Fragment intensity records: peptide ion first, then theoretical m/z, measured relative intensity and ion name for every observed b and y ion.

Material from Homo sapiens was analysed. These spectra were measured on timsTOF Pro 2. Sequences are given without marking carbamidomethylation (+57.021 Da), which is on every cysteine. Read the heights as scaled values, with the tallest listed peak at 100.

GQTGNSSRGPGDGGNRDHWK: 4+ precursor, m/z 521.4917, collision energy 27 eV
813.3800[100.0%] "y15++"
485.2361[84.5%] "y8++"
470.2510[65.5%] "y3"
870.4015[64.6%] "y16++"
333.1921[31.9%] "y2"
287.1350[30.2%] "b3"

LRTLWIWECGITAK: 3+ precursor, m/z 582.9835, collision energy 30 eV
335.7054[100.0%] "b5++"
778.3763[97.3%] "y7"
783.4875[93.9%] "b6"
482.7315[92.6%] "y8++"
670.4035[90.5%] "b5"
325.1705[87.8%] "y6++"
484.3242[81.1%] "b4"
649.3338[68.3%] "y6"
964.4557[68.3%] "y8"
371.2401[55.4%] "b3"
632.3132[52.7%] "y10++"
319.1976[51.4%] "y3"
1098.6095[35.8%] "b8"
1077.5398[34.4%] "y9"
969.5669[32.4%] "b7"
489.3031[30.4%] "y5"
485.2871[28.4%] "b7++"

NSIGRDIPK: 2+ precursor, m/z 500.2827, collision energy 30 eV
244.1656[100.0%] "y2"
798.4832[85.7%] "y7"
685.3992[78.2%] "y6"
885.5153[63.0%] "y8"
643.3158[52.1%] "b6"
472.2766[51.3%] "y4"
756.3999[48.7%] "b7"
853.4526[44.5%] "b8"
357.2496[40.3%] "y3"

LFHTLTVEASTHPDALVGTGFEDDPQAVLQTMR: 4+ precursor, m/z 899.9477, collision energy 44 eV
398.2187[100.0%] "b3"
775.3859[76.7%] "b14++"
810.9045[72.5%] "b15++"
522.2869[71.7%] "y9++"
1402.6631[59.2%] "y12"
945.4915[56.7%] "b18++"
1162.5815[56.7%] "b22++"
818.4553[55.8%] "y7"
407.2071[50.8%] "y3"
648.3497[34.2%] "y5"
946.5139[33.3%] "y8"
1043.5667[7.5%] "y9"

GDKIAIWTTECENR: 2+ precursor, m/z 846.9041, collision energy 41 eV
414.2347[100.0%] "b4"
598.3559[95.9%] "b6"
485.2718[85.5%] "b5"
885.4829[64.9%] "b8"
784.4352[61.9%] "b7"
909.3730[61.9%] "y7"
1095.4524[58.7%] "y8"
1115.5731[51.6%] "b10"
1279.5736[47.4%] "y10"
301.1506[41.2%] "b3"
1208.5365[28.9%] "y9"
808.3254[25.8%] "y6"

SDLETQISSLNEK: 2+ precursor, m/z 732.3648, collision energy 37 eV
790.4305[100.0%] "y7"
677.3464[81.3%] "y6"
546.2406[68.2%] "b5"
787.3832[62.6%] "b7"
316.1503[51.5%] "b3"
503.2824[45.5%] "y4"
918.4891[34.4%] "y8"
1148.5793[33.3%] "y10"
1019.5367[32.8%] "y9"
674.2991[30.3%] "b6"
961.4473[29.3%] "b9"
390.1983[28.8%] "y3"
1188.5742[28.3%] "b11"
874.4153[23.7%] "b8"
1261.6635[15.1%] "y11"
445.1929[13.1%] "b4"
1074.5314[10.1%] "b10"
590.3144[4.5%] "y5"

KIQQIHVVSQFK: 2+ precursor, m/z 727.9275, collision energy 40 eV
847.5148[100.0%] "b7"
707.4086[94.8%] "y6"
957.5516[91.7%] "y8"
946.5833[84.4%] "b8"
608.3402[68.8%] "y5"
370.2449[61.5%] "b3"
611.3875[56.2%] "b5"
509.2718[54.2%] "y4"
844.4676[47.9%] "y7"
1085.6102[47.9%] "y9"
1213.6688[32.3%] "y10"

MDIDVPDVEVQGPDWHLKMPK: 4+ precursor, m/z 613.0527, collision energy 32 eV
576.3051[100.0%] "y9++"
604.8159[91.4%] "y10++"
360.1588[64.4%] "b3"
938.4747[62.5%] "y16++"
1208.6245[57.7%] "y10"
753.4440[55.8%] "y6"
668.8452[54.8%] "y11++"
718.3794[51.0%] "y12++"
1151.6030[51.0%] "y9"
475.1857[50.0%] "b4"
503.3010[47.1%] "y4"
885.4022[43.3%] "b8"
1014.4448[36.5%] "b9"
616.3851[35.6%] "y5"
786.3339[33.6%] "b7"
939.5233[26.0%] "y7"
574.2542[22.1%] "b5"

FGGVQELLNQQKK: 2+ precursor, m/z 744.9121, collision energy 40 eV
1000.5786[100.0%] "y8"
275.2078[74.2%] "y2"
758.4519[61.7%] "y6"
489.2456[60.8%] "b5"
731.3723[55.8%] "b7"
645.3679[55.0%] "y5"
871.5359[55.0%] "y7"
1128.6372[36.7%] "y9"
958.4993[7.5%] "b9"